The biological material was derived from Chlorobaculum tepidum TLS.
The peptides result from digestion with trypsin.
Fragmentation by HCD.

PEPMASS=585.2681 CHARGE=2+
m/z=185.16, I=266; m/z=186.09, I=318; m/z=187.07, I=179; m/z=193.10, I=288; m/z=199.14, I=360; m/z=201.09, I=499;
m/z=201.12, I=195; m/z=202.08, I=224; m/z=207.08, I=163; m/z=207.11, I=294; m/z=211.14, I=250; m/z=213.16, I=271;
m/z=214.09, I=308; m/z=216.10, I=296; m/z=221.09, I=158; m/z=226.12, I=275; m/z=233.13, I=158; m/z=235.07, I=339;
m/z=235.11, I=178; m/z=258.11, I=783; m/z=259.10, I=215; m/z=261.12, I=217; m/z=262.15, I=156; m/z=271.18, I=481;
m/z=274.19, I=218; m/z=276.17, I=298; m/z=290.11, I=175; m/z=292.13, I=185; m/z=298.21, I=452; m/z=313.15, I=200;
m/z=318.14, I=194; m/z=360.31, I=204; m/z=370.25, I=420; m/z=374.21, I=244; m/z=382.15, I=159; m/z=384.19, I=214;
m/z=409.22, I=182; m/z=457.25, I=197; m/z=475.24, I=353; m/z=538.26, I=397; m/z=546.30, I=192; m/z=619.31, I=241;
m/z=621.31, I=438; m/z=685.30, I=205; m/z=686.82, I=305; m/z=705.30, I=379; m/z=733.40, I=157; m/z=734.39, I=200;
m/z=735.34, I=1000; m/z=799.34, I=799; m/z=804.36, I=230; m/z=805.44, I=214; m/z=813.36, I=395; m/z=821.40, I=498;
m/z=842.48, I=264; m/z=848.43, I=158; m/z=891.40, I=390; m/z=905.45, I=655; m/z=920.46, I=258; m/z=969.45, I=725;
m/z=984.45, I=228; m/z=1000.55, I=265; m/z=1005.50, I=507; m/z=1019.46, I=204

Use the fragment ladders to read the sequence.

The uncharged mass of the precursor at m/z 585.2681 (2+) is 1168.522 Da.

Take water plus a proton (19.018) as the start and read the y series from the C-terminus:
y2 262.15: +243.13 = a gap that fits D + K, or R + S (order open)
y3 409.22: +147.07 = F
y4 538.26: +129.04 = E
y5 685.30: +147.04 = M(+15.99)
y6 799.34: +114.04 = N
y8 969.45: +170.11 = a gap that fits A + V, or G + L/I (order open)
Beyond the last y ion, up to the whole peptide (MH+): 200.08 = a gap that fits A + E, or C + P (order open)

b-ion series, N-terminus onward, starting at 1.007 (a proton):
b2 201.09: +200.08 = a gap that fits A + E (order open)
b3 258.11: +57.02 = G

Between the cleavages of b 258.11 and y 799.34, by the precursor mass: 113.09 = L/I

Putting the steps together: (200.08 Da)GLNM[Oxidation]EF(243.13 Da). This is not a full sequence. Read L as L or I.

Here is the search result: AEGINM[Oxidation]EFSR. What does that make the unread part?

200.08: AE, 200.080 by calculation
243.13: SR, 243.133 by calculation
The whole peptide comes to 1168.518 Da, against 1168.522 measured.

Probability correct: 99%
Peak identities: 262.15 (y2) | 409.22 (y3) | 538.26 (y4) | 685.30 (y5) | 799.34 (y6) | 969.45 (y8) | 201.09 (b2) | 258.11 (b3) | 735.34 (y6-CH4SO) | 848.43 (y7-CH4SO) | 905.45 (y8-CH4SO)